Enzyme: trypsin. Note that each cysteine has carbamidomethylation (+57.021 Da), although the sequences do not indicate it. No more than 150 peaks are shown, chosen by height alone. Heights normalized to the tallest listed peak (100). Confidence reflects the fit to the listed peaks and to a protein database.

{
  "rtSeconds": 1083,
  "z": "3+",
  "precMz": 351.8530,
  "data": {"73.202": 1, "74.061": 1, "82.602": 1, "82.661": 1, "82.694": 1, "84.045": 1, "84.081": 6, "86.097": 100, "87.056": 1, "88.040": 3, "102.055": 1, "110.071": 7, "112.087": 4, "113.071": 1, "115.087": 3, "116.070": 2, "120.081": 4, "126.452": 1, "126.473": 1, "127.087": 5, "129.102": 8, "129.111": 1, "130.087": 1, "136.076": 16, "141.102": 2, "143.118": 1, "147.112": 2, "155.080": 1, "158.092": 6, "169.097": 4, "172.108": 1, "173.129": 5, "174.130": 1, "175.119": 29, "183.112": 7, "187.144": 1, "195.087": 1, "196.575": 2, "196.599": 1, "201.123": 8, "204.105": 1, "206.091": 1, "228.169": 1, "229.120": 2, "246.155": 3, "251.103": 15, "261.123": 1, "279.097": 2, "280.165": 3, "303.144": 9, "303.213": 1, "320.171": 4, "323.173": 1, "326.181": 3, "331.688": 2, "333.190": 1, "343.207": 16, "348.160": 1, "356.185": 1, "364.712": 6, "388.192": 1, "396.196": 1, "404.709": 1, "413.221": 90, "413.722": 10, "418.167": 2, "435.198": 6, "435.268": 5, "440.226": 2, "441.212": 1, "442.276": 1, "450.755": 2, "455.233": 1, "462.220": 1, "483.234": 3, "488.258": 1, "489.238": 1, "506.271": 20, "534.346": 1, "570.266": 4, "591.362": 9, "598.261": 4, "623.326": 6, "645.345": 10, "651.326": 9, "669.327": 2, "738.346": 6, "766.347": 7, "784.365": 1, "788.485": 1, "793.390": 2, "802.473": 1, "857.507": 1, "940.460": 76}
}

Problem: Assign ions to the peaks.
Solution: 175.119 (y1), 246.155 (y2), 343.207 (y3), 172.108 (y3^2+), 506.271 (y4), 331.688 (y5^2+), 413.221 (y6^2+), 940.460 (y7), 229.120 (b2), 440.226 (b7^2+), 158.092 (y1-NH3), 326.181 (y3-NH3), 488.258 (y4-H2O), 645.345 (y5-NH3), 323.173 (y5-NH3^2+), 462.220 (y7-NH3^2+), 201.123 (a2), 141.102 (internal PA-CO), 169.097 (internal PA), 251.103 (internal DY-CO), 261.123 (internal YP), 279.097 (internal DY), 320.171 (internal YR), 435.198 (internal DYR), 483.234 (internal YRY), 598.261 (internal DYRY), 86.097 (Imm-L/I), 88.040 (Imm-D), 112.087 (Imm-R-NH3), 136.076 (Imm-Y), 413.722 (y6^2+ isotope)

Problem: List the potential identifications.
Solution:
- LDYRYPAR - 99%

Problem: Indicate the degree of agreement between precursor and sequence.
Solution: Compared with the calculated m/z (351.8541), the error amounts to -3.0 ppm.

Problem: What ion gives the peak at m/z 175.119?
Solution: That peak, m/z 175.119, is y1: the last residue (R), charge 1+.

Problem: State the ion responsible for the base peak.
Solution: Identity of m/z 86.097: Imm-L/I - the immonium ion of leucine or isoleucine.